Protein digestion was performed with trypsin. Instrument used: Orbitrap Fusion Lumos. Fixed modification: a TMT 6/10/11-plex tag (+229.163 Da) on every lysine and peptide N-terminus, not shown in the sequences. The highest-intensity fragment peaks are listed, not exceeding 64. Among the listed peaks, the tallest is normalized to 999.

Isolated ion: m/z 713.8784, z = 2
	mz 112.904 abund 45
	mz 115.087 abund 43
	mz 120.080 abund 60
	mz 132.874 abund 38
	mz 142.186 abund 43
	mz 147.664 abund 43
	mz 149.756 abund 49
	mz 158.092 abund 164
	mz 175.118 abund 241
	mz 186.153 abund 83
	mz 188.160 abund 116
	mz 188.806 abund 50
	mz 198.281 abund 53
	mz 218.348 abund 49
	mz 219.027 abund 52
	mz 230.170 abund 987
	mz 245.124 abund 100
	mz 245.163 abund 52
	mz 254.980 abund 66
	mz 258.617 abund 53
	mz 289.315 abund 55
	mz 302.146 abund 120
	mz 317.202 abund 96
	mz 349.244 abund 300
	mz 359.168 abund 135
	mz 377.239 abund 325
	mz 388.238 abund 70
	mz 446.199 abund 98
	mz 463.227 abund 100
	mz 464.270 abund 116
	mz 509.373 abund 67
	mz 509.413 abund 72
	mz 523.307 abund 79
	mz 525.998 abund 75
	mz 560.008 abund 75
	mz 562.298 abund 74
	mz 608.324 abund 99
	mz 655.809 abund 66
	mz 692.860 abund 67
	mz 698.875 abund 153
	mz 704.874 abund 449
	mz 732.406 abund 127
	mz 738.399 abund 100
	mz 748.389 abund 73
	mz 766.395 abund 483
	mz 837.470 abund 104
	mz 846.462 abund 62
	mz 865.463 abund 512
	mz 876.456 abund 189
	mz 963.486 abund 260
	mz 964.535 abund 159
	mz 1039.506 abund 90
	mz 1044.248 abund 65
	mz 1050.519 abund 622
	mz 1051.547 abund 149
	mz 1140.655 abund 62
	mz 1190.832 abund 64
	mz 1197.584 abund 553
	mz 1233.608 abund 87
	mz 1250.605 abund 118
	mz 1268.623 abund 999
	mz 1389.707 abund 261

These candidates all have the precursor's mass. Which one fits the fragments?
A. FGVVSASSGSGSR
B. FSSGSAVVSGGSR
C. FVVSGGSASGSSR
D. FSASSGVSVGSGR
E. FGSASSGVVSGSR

B.

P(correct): 99%
Peak assignments: immonium F at 120.080 | y(1)-NH3 at 158.092 | y(1) at 175.118 | tag ion at 230.170 | y(2)-NH3 at 245.124 | y(3)-NH3 at 302.146 | a(1) at 349.244 | y(4)-NH3 at 359.168 | b(1) at 377.239 | y(5)-NH3 at 446.199 | y(5) at 463.227 | b(2) at 464.270 | a(3) at 523.307 | y(6) at 562.298 | b(4) at 608.324 | p-H2O++ at 704.874 | y(8) at 732.406 | a(6) at 738.399 | b(6)-H2O at 748.389 | b(6) at 766.395 | a(7) at 837.470 | b(7) at 865.463 | y(10) at 876.456 | y(11) at 963.486 | b(8) at 964.535 | y(12) at 1050.519